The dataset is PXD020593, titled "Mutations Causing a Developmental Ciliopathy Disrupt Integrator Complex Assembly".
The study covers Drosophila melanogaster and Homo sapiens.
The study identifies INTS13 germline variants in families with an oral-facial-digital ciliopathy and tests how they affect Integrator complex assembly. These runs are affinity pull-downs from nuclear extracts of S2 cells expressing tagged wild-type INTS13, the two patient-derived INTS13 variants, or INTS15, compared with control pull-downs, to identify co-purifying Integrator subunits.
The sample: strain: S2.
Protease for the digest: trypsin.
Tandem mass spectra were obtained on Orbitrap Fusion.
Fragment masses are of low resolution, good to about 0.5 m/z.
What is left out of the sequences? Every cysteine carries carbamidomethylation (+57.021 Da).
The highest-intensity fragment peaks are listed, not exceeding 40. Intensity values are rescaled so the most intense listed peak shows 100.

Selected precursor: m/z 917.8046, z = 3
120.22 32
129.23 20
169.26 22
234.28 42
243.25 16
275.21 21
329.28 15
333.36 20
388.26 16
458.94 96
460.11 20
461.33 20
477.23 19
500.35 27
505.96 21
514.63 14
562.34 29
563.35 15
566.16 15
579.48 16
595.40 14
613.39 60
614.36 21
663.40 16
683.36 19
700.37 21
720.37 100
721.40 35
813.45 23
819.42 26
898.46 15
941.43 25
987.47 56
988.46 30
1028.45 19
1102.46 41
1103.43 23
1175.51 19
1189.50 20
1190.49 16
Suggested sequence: NKGTVISLQSFLCNSDAPVGTTQVSK
Match confidence: very high
PTMs: only the fixed ones
Monoisotopic mass: 2750.3909 Da
Precursor error: +0.4 ppm
Order not shown by the fragments: N1-K2, G3-V5, L12-N14, S25-K26
Peak labels: imm. F 120.22 | y1-H2O 129.23 | y2 234.28 | b2 243.25 | y3 333.36 | y9++ 458.94 | y4 461.33 | b5 500.35 | b10++ 514.63 | y5 562.34 | b6-H2O or y12++ 595.40 | b6 613.39 | b6 M+1 614.36 | y6 663.40 | b7-NH3 683.36 | b7 700.37 | y7 720.37 | y7 M+1 721.40 | b8 813.45 | y8 819.42 | y9-H2O 898.46 | b9 941.43 | y10 987.47 | y10 M+1 988.46 | b10 1028.45 | y11 1102.46 | y11 M+1 1103.43 | b11 1175.51 | y12 1189.50 | y12 M+1 1190.49